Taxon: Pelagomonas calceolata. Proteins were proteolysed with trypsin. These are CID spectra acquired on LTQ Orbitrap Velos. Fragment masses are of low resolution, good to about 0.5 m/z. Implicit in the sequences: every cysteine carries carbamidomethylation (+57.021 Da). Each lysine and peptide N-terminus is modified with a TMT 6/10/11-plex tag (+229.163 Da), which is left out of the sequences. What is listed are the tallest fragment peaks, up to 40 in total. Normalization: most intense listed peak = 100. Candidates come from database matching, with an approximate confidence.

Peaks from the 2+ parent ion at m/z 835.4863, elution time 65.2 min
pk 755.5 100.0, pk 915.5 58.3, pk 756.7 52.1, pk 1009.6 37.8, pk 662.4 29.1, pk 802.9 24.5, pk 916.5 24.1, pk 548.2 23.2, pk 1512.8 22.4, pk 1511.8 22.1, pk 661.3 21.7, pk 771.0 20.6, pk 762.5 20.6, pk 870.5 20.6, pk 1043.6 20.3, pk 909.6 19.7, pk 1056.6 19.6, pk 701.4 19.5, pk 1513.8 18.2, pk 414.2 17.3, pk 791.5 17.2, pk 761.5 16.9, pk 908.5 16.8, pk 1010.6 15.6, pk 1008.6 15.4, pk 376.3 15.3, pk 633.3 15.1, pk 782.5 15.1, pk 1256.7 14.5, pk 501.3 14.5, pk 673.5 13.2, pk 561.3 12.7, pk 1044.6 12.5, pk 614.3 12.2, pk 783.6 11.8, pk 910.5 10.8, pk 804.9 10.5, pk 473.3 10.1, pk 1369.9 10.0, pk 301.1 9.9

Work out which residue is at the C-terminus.
R, that is, arginine.

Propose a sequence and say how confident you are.
- ALSLSVDGAPILER: almost certain

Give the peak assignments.
301.1 b1, 414.2 b2, 473.3 a3, 501.3 b3, 614.3 b4, 673.5 a5, 701.4 b5, 755.5 y7, 756.7 y7 M+1, 782.5 b6-H2O, 870.5 y8, 915.5 b7, 916.5 b7 M+1, 1043.6 b9, 1044.6 b9 M+1, 1056.6 y10, 1256.7 y12, 1369.9 y13

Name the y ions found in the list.
y7, y8, y10, y12 and y13.

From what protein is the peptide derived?
CS domain-containing protein (PECAL_3P22440, A0A8J2SJZ8), residues 161 to 174.

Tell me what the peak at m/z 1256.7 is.
That's y12 at m/z 1256.7, in other words the last 12 residues (SLSVDGAPILER), charge 1+.

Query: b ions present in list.
b1, b2, b3, b4, b5, b7 and b9.